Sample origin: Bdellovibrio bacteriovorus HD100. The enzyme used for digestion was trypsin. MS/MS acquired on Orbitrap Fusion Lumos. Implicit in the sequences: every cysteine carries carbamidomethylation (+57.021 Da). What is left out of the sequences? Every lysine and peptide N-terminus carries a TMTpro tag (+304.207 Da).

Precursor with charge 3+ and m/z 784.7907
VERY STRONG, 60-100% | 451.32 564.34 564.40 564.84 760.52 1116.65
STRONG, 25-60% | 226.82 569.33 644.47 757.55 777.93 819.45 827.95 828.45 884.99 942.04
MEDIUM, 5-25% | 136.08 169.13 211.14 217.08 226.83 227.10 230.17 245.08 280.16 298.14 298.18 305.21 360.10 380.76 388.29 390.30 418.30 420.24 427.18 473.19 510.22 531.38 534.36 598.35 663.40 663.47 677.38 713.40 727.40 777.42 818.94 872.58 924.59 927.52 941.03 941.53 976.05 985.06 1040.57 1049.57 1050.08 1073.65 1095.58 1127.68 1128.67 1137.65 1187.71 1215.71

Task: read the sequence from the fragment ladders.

The precursor at m/z 784.7907 with charge 3+ has a neutral mass of 2351.350 Da.

The y ions, taken from the C-terminus, build up from water plus a proton (19.018):
y1 451.32: +432.30 = K(+304.21)
y2 598.35: +147.03 = M(+15.99)
y3 727.40: +129.05 = E
y5 927.52: +200.12 = a gap consistent with L/I + S, or T + V
y7 1137.65: +210.13 = a gap consistent with L/I + P
What is left from the last y ion to MH+: 1214.71 = residues not identified by this step

b ions in order from the N-terminus, measured from a proton (1.007):
b1 418.30: +417.29 = L/I with the terminal +304.21
b2 531.38: +113.08 = L/I
b3 644.47: +113.09 = L/I
b4 757.55: +113.08 = L/I
b5 872.58: +115.03 = D
b7 1116.65: +244.07 = a gap consistent with D + E, or M(+15.99) + P
b8 1215.71: +99.06 = V

Putting the steps together: LLLLD[244.07]V[210.13][200.12]EM[Oxidation]K. This is not a full sequence. Each L may be isoleucine.

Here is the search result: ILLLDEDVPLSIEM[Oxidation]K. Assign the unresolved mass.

Gap 244.07 -> ED (244.070)
Gap 210.13 -> PL (210.137)
Gap 200.12 -> SI (200.116)
Whole peptide: calculated 2351.352 Da, measured 2351.350.

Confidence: firm
Matched peaks:
451.32,y1+
598.35,y2+
727.40,y3+
927.52,y5+
1137.65,y7+
569.33,y7++
418.30,b1+
531.38,b2+
644.47,b3+
757.55,b4+
872.58,b5+
1116.65,b7+
1215.71,b8+
534.36,y2-CH4SO+
663.40,y3-CH4SO+
1073.65,y7-CH4SO+
390.30,a1+
1187.71,a8+
280.16,PLS-H2O internal
298.18,PLS internal
360.10,DED internal
473.19,LDED internal
305.21,whole tag